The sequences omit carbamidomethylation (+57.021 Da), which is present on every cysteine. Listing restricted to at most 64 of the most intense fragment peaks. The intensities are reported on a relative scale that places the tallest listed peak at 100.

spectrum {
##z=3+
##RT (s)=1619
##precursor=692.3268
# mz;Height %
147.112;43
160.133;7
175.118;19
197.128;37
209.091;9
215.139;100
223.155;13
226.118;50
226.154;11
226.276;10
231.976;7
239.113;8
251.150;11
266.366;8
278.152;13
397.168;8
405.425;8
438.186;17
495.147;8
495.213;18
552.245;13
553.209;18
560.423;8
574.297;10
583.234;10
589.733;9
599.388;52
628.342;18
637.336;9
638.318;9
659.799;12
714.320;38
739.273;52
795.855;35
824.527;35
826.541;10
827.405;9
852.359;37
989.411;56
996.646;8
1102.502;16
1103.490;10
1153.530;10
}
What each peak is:
y_1	147.112
a_2	215.139
HL-CO internal	223.155
TH internal	239.113
HL internal	251.150
y_2	278.152
y_3	438.186
y_8^2+	495.213
y_4	553.209
y_12^2+	714.320
y_6	739.273
y_13^2+	795.855
y_7	852.359
y_8	989.411
y_9	1102.502
Ranked matches:
1. ELNKYSTHLHLADDCMK	near certain
Matched intensity: 54%
Source protein: Syntaxin-binding protein 2 (STXBP2, Q15833)
Protein positions: 339-355
Organism: Homo sapiens

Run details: Taxonomy: Homo sapiens. Proteomic study of a single rheumatoid arthritis patient with inadequate response to DMARDs, sampled before and after 4 months of IL6 receptor inhibition with tocilizumab. Five leukocyte populations (CD14, CD4, CD8, CD19, CD56) were isolated by positive enrichment and profiled, with three replicate runs per population and time point. Sample details: clinical group: rheumatoid arthritis; material: CD8+ T cells; treatment: tocilizumab; time: 4 months; method: LC-MS/MS Q Exactive. Digestion was done with trypsin. Fragmentation: HCD.